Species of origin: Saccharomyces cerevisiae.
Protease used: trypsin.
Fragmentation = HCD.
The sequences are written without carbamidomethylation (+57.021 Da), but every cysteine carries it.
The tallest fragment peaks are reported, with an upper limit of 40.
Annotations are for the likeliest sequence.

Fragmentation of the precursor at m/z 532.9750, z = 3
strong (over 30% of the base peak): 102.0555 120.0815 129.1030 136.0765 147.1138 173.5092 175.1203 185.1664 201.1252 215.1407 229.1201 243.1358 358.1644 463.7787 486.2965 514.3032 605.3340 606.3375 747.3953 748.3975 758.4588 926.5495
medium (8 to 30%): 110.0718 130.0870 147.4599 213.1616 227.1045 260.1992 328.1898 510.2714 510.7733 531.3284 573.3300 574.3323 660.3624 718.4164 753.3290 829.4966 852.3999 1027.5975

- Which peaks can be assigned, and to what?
  - y1, 175.1203
- y4, 531.3284
- y7, 758.4588
- y8, 829.4966
- y9, 926.5495
- y9(2+), 463.7787
- y10, 1027.5975
- y10(2+), 514.3032
- b2, 243.1358
- b3, 358.1644
- a2, 215.1407
- int. DLV, 328.1898
- imm E, 102.0555

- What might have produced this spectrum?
  LEDLVTPAGAVDLKR, near certain

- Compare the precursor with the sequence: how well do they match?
  Referenced to the computed m/z of 532.9700, the error is +9.3 ppm.